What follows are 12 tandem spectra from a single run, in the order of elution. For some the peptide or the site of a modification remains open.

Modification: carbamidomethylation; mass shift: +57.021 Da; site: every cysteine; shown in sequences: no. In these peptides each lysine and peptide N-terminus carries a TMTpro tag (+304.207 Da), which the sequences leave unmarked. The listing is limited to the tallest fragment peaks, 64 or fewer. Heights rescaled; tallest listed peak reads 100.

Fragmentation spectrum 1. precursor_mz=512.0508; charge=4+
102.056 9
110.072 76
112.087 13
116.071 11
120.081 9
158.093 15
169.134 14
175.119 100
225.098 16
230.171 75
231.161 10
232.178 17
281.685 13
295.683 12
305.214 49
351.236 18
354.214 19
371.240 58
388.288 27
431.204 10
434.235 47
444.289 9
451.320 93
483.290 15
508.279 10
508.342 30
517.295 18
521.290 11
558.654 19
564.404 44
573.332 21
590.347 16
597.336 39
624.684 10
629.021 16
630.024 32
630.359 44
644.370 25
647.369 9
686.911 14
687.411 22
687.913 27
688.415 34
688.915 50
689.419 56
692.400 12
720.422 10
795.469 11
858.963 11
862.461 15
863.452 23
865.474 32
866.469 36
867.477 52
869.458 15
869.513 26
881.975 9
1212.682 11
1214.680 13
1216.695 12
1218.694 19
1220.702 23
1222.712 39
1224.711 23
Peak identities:
mz,ion
175.12,y1 +R
371.24,y3 +PV
597.34,y5 +PE
692.40,y10^2
231.16,b1^2 +R
295.68,b2^2 +E
508.28,b7^2
483.29,b8^3 +K
558.65,b10^3 +PE
158.09,y1-NH3
354.21,y3-NH3
573.33,b2-NH3
644.37,b3-NH3
102.06,imm E
112.09,imm R-NH3
305.21,intact tag
Shortlist:
1) REAPAGEKPEPVR with an M+1 precursor: 99%
Molecular formula: C77[13C]14H152N22[15N]4O26; Share of listed intensity explained: 25%; Bonds covered: 7 of 12; Observed mass: 2044.174 Da (M+1 peak)

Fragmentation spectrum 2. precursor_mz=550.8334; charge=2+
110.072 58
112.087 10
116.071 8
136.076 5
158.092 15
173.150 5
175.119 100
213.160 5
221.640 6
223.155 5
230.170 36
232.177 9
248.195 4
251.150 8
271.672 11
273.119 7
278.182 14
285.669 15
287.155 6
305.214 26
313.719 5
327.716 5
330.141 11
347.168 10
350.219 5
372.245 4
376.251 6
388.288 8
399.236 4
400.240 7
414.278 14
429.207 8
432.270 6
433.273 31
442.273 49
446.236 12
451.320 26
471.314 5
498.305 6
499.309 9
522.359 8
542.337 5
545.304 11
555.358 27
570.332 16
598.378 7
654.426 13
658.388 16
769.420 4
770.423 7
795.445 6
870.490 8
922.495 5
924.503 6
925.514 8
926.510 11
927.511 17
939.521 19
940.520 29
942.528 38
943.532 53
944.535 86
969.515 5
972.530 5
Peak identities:
mz,ion
175.12,y1 +R
347.17,y3 +GD
446.24,y4 +V
545.30,y5 +V
658.39,y6 +L
442.27,b1 +H
555.36,b2 +L
654.43,b3 +V
158.09,y1-NH3
273.12,y2-NH3
330.14,y3-NH3
429.21,y4-NH3
414.28,a1
110.07,imm H
112.09,imm R-NH3
305.21,intact tag
Shortlist:
1) HLVVGDR with an M+1 precursor: 98%
Molecular formula: C42[13C]7H83N13[15N]2O13; Share of listed intensity explained: 39%; Bonds covered: 5 of 6; Source protein: Sorbitol dehydrogenase (SDH, Q9FJ95); Observed mass: 1099.652 Da (M+1 peak)

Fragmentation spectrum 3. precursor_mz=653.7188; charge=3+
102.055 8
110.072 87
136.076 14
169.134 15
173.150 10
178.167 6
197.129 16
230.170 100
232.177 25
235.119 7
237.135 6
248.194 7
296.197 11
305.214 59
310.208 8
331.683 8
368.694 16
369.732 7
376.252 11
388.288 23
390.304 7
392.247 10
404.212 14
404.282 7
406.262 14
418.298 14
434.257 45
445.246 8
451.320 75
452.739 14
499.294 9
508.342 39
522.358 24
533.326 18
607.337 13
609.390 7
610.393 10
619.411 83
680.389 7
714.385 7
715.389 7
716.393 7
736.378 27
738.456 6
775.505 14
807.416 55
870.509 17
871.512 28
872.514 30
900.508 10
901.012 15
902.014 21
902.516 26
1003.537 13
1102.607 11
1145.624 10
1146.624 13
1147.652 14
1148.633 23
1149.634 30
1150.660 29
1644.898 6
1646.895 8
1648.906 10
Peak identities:
mz,ion
451.32,y1 +K
522.36,y2 +A
619.41,y3 +P
310.21,y3^2
392.25,b1 +S
607.34,b3 +SQ
736.38,b4 +E
807.42,b5 +A
1003.54,b7 +PV
1102.61,b8 +V
738.46,y4-H2O
296.20,internal PVV
102.06,imm E
110.07,imm H
305.21,intact tag
Shortlist:
1) SSQEAPVVVHPAK with an M+2 precursor: 99%
Molecular formula: C75[13C]14H147N19[15N]4O25; Share of listed intensity explained: 38%; Bonds covered: 9 of 12; Observed mass: 1958.135 Da (M+2 peak)

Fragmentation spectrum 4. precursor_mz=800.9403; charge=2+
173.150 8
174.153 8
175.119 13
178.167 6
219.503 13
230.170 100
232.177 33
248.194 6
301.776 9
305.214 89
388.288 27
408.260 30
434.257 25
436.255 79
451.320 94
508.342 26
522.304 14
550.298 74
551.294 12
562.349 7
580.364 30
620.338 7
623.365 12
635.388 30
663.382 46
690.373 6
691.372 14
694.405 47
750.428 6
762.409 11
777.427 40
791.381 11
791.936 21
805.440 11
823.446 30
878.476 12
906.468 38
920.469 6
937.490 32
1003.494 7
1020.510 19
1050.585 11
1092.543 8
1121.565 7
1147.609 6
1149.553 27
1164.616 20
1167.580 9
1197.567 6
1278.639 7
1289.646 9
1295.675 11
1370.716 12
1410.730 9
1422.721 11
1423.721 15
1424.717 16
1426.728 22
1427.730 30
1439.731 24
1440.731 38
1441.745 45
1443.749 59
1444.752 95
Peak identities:
mz,ion
451.32,y1 +K
580.36,y2 +E
694.41,y3 +N
823.45,y4 +E
937.49,y5 +N
1164.62,y7 +NL
436.26,b1 +M
550.30,b2 +N
663.38,b3 +L
777.43,b4 +N
906.47,b5 +E
1020.51,b6 +N
1149.55,b7 +E
562.35,y2-H2O
805.44,y4-H2O
920.47,y5-NH3
408.26,a1
522.30,a2
635.39,a3
878.48,a5
1121.57,a7
305.21,intact tag
Shortlist:
1) MNLNENEK with an M+1 precursor: 99%
Molecular formula: C55[13C]14H116N14[15N]4O22S; Share of listed intensity explained: 49%; Bonds covered: 7 of 7; Observed mass: 1599.866 Da (M+1 peak)

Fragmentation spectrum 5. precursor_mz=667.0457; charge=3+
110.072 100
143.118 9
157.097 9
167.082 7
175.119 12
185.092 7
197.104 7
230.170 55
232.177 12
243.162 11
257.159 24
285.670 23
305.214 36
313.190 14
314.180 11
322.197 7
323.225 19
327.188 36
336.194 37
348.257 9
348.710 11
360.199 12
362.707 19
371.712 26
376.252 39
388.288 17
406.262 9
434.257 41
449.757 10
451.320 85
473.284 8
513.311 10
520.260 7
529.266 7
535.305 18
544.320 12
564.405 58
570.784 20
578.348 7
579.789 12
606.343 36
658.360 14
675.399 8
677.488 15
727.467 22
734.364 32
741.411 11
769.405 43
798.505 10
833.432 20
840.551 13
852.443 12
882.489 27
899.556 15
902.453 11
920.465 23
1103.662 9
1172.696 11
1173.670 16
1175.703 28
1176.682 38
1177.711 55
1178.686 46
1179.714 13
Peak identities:
mz,ion
451.32,y1 +K
564.41,y2 +I
677.49,y3 +I
840.55,y4 +Y
434.26,b1 +E
734.36,b4 +NGE
833.43,b5 +V
920.47,b6 +S
529.27,b7^2 +H
579.79,b8^2 +T
902.45,b6-H2O
520.26,b7-H2O^2
570.78,b8-H2O^2
406.26,a1
110.07,imm H
305.21,intact tag
Shortlist:
1) ENGEVSHTYIIK with an M+1 precursor: 99%
Molecular formula: C77[13C]14H146N18[15N]4O27; Share of listed intensity explained: 35%; Bonds covered: 9 of 11; Observed mass: 1998.115 Da (M+1 peak)

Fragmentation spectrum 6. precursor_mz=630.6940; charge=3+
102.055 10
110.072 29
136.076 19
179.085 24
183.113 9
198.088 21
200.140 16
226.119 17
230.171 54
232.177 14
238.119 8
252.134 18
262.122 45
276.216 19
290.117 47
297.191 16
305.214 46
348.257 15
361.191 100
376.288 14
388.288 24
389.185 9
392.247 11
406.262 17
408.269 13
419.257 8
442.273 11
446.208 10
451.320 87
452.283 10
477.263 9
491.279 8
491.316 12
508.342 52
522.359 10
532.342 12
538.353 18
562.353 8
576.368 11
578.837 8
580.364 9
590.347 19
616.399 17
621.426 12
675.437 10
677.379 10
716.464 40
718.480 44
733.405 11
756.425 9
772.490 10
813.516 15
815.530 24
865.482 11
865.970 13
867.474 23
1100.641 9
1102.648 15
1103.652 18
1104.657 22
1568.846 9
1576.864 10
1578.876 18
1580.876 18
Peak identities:
mz,ion
451.32,y1 +K
538.35,y2 +S
419.26,y5^2 +GEL
578.84,y7^2 +YR
491.28,b2 +GE
733.41,b4 +LE
576.37,a3
102.06,imm E
136.08,imm Y
305.21,intact tag
Shortlist:
1) GELEYRGELSK with an M+1 precursor: 65%
Observed mass: 1889.060 Da (M+1 peak)

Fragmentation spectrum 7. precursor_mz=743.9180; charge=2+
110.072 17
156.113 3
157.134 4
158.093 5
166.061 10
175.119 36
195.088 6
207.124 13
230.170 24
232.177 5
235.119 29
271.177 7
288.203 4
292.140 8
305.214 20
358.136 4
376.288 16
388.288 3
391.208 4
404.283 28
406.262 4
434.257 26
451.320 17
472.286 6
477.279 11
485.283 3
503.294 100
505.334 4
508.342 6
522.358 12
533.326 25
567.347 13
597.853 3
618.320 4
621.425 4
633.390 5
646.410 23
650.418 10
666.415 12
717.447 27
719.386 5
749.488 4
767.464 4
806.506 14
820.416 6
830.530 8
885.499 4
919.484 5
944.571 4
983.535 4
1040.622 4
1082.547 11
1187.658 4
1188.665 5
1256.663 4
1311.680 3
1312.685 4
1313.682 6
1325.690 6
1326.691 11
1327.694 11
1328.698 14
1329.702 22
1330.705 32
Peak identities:
mz,ion
175.12,y1 +R
288.20,y2 +I
503.29,y5 +GSA
618.32,y6 +D
820.42,y8 +TT
919.48,y9 +V
1082.55,y10 +Y
404.28,b1 +V
567.35,b2 +Y
666.42,b3 +V
767.46,b4 +T
983.54,b6 +TD
158.09,y1-NH3
271.18,y2-NH3
485.28,y5-H2O
376.29,a1
305.21,intact tag
Shortlist:
1) VYVTTDGSAIR with an M+1 precursor: 99%
Molecular formula: C59[13C]7H109N15[15N]2O21; Share of listed intensity explained: 37%; Bonds covered: 8 of 10; Observed mass: 1485.821 Da (M+1 peak)

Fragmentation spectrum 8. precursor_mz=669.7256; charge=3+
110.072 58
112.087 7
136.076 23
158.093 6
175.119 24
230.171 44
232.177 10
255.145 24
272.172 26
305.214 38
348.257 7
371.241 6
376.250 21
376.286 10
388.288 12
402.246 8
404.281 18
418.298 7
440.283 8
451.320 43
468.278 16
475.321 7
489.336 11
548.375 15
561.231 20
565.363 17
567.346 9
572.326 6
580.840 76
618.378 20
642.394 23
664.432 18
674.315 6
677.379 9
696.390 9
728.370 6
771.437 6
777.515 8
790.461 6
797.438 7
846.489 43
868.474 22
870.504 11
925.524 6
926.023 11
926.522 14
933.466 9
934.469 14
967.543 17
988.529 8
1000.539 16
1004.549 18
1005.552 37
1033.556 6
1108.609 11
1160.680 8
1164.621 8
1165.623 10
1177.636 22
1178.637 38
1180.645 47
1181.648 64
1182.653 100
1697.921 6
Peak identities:
mz,ion
451.32,y1 +K
1160.68,y7
580.84,y7^2
376.25,b1 +A
489.34,b2 +L
618.38,b3 +E
846.49,b5 +ID
572.33,y7-NH3^2
925.52,b6-H2O
348.26,a1
112.09,imm R-NH3
305.21,intact tag
926.52,b6-H2O iso1
Shortlist:
1) ALEIDPNNREVK with an M+1 precursor: 60%
Observed mass: 2006.155 Da (M+1 peak)

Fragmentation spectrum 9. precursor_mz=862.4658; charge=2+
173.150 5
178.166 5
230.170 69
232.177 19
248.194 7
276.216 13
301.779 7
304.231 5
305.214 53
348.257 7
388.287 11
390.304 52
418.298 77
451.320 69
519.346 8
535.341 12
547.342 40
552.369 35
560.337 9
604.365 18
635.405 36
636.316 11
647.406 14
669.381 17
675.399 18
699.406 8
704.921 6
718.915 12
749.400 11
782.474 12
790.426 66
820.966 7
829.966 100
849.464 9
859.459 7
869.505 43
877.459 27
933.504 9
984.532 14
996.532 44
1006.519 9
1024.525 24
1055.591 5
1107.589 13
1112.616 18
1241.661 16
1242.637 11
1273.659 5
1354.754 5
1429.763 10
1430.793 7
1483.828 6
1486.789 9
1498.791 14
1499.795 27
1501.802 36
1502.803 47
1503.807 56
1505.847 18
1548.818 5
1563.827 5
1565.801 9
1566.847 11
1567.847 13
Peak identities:
mz,ion
451.32,y1 +K
552.37,y2 +T
699.41,y3 +M(+15.99)
933.50,y5 +SF
418.30,b1 +I
547.34,b2 +E
604.37,b3 +G
675.40,b4 +A
790.43,b5 +D
877.46,b6 +S
1024.53,b7 +F
535.34,y2-NH3
635.41,y3-CH4SO
782.47,y4-CH4SO
869.51,y5-CH4SO
984.53,y6-CH4SO
1006.52,b7-H2O
390.30,a1
519.35,a2
647.41,a4
849.46,a6
996.53,a7
829.97,p-CH4SO^2
305.21,intact tag
Shortlist:
1) IEGADSFM(+15.99)TK with an M+1 precursor: 99%
Molecular formula: C63[13C]14H125N13[15N]4O24S; Share of listed intensity explained: 58%; Bonds covered: 9 of 9; Observed mass: 1722.917 Da (M+1 peak)

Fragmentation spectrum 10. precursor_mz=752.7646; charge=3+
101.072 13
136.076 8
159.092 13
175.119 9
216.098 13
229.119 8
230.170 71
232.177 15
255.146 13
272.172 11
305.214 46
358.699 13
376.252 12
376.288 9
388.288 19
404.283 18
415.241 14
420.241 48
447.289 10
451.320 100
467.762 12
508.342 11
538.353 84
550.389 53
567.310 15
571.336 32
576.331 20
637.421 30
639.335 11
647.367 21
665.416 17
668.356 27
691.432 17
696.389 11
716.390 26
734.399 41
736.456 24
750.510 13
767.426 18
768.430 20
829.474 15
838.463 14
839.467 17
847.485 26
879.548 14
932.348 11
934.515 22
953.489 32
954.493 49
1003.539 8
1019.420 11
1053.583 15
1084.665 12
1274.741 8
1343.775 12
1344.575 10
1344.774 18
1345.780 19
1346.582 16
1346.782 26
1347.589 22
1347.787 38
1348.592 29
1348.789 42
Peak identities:
mz,ion
451.32,y1 +K
538.35,y2 +S
637.42,y3 +V
750.51,y4 +L
879.55,y5 +E
376.25,b1 +A
447.29,b2 +A
576.33,b3 +E
647.37,b4 +A
734.40,b5 +S
847.49,b6 +L
934.52,b7 +S
696.39,y10-NH3^2
716.39,b5-H2O
829.47,b6-H2O
1003.54,b8-H2O
101.07,imm Q
305.21,intact tag
Shortlist:
1) AAEASLSSQQVELVSK with an M+1 precursor: 99%
Molecular formula: C85[13C]14H169N21[15N]4O33; Share of listed intensity explained: 35%; Bonds covered: 12 of 15; Observed mass: 2255.272 Da (M+1 peak)

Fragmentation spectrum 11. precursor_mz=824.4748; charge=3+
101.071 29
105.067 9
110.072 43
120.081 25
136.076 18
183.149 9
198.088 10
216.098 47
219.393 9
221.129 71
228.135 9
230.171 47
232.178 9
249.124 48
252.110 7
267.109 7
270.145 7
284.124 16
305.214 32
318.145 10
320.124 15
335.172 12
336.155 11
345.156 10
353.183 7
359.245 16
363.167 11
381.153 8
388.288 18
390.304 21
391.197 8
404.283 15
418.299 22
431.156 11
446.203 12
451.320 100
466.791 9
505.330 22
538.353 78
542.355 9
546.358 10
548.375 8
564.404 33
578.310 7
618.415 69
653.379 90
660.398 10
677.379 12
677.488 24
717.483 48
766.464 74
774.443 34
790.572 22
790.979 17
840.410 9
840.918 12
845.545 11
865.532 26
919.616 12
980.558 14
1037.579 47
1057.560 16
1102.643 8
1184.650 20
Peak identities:
mz,ion
451.32,y1 +K
564.40,y2 +L
677.49,y3 +L
790.57,y4 +I
919.62,y5 +E
418.30,b1 +L
546.36,b2 +Q
660.40,b3 +N
774.44,b4 +N
1057.56,b7 +PAD
390.30,a1
284.12,internal PAD
381.15,internal ENH
101.07,imm Q
110.07,imm H
305.21,intact tag
Shortlist:
1) LQNNPADLENHEILLK with an M+2 precursor: 95%
Molecular formula: C97[13C]14H183N25[15N]4O33; Share of listed intensity explained: 29%; Bonds covered: 10 of 15; Observed mass: 2470.403 Da (M+2 peak)

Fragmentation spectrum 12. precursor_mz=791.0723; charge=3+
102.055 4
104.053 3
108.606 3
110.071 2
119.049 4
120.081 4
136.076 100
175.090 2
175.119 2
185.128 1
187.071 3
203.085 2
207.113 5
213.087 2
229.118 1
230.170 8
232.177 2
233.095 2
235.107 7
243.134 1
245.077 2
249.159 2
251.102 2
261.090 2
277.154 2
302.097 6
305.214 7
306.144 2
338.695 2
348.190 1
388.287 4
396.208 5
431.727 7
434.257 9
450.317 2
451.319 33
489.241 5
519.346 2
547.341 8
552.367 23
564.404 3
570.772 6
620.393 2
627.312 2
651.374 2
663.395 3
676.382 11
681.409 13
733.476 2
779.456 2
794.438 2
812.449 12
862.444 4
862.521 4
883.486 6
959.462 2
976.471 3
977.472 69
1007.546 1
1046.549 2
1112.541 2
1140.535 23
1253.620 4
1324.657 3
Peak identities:
mz,ion
451.32,y1 +K
552.37,y2 +T
681.41,y3 +E
812.45,y4 +M
883.49,y5 +A
1046.55,y6 +Y
434.26,b1 +E
547.34,b2 +L
676.38,b3 +E
862.44,b5 +DA
977.47,b6 +D
1140.54,b7 +Y
1253.62,b8 +L
1324.66,b9 +A
663.40,y3-H2O
794.44,y4-H2O
959.46,b6-H2O
519.35,a2
1112.54,a7
175.09,internal AM-CO
185.13,internal LA
187.07,internal DA
203.09,internal AM
207.11,internal AY-CO
233.10,internal ME-CO
235.11,internal AY
243.13,internal LE
245.08,internal ED
249.16,internal YL-CO
261.09,internal ME
277.15,internal YL
302.10,internal DAD
306.14,internal AYA
348.19,internal YLA
102.06,imm E
104.05,imm M
136.08,imm Y
305.21,intact tag
Shortlist:
1) ELEDADYLAYAMETK with an M+1 precursor: 99%
Molecular formula: C93[13C]14H166N18[15N]4O35S; Share of listed intensity explained: 83%; Bonds covered: 13 of 14; Observed mass: 2370.195 Da (M+1 peak)

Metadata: Material from Arabidopsis thaliana was analysed. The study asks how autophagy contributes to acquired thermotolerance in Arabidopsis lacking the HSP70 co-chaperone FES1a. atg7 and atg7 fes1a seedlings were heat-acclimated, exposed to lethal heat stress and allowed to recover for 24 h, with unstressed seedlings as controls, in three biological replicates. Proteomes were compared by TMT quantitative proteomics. Nine-day-old seedlings were lysed in SDT buffer, digested with trypsin by FASP, and 100 µg peptides per sample were TMT-labelled. The pooled peptides were fractionated and analysed by LC-MS/MS on a Q Exactive HF. Conditions of this sample: material: seedlings; medium: MS solid medium. Proteins were proteolysed with trypsin. The fragmentation method was HCD, and the measurements were made on Q Exactive HF.